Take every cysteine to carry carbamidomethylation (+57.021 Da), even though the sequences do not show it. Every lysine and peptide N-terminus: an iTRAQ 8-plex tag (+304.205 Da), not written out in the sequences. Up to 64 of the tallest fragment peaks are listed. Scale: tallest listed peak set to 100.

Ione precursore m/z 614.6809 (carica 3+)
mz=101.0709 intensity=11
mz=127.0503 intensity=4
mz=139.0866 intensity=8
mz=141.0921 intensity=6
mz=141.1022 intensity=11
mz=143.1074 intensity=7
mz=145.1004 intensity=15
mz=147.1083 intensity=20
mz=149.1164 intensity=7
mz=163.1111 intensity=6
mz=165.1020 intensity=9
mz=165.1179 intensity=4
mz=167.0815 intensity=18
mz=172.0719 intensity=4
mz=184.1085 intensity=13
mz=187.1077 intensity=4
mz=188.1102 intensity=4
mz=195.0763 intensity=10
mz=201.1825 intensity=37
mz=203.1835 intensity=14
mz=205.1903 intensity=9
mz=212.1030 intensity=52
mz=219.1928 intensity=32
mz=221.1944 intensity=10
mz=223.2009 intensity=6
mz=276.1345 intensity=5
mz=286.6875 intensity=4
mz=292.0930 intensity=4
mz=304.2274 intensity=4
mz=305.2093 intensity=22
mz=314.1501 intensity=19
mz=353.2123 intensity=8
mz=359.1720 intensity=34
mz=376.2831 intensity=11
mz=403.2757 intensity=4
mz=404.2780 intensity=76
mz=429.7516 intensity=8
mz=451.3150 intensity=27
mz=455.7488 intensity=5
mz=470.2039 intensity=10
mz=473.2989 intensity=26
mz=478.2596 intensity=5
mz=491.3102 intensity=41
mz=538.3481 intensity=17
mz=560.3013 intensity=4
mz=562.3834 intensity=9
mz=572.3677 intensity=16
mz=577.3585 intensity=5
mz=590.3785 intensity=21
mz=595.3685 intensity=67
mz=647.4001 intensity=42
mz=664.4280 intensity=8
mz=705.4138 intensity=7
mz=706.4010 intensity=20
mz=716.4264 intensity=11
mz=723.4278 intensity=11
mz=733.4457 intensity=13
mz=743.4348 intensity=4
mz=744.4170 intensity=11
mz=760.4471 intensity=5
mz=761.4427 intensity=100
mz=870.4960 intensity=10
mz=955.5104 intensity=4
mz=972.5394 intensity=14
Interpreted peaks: 101.0709 immonium Q; 172.0719 internal GN; 184.1085 internal NP-CO; 187.1077 internal SV; 212.1030 internal NP; 276.1345 internal FQ; 305.2093 cleaved tag; 353.2123 y4-H2O(2+); 359.1720 internal PNF; 376.2831 a1; 404.2780 b1; 451.3150 y1; 473.2989 b2-H2O; 491.3102 b2; 538.3481 y2; 562.3834 a3; 572.3677 b3-H2O; 577.3585 y3-H2O; 590.3785 b3; 595.3685 y3; 647.4001 b4; 705.4138 y4-H2O; 706.4010 y4-NH3; 723.4278 y4; 733.4457 a5; 743.4348 b5-H2O; 744.4170 b5-NH3; 761.4427 b5; 870.4960 y5; 955.5104 b7-NH3; 972.5394 b7
Best match: VSVGNPNFQGSK
Estimated confidence: almost certain, 99%
Modified residues: only the fixed ones
Formula: C67[13C]14H132N22[15N]2O24
Calculated monoisotopic mass: 1841.0257 Da
Bond coverage: 10 of 11
Precursor neutral mass: 1841.021 Da

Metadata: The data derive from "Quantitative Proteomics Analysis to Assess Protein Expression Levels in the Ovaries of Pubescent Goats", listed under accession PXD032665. Origin (species): Capra hircus. Sample details: strain: Anhui white goat; material: ovary; itraq mix: prepubertal and pubertal ovaries. Protease used: trypsin. Acquisition was done on Q Exactive HF.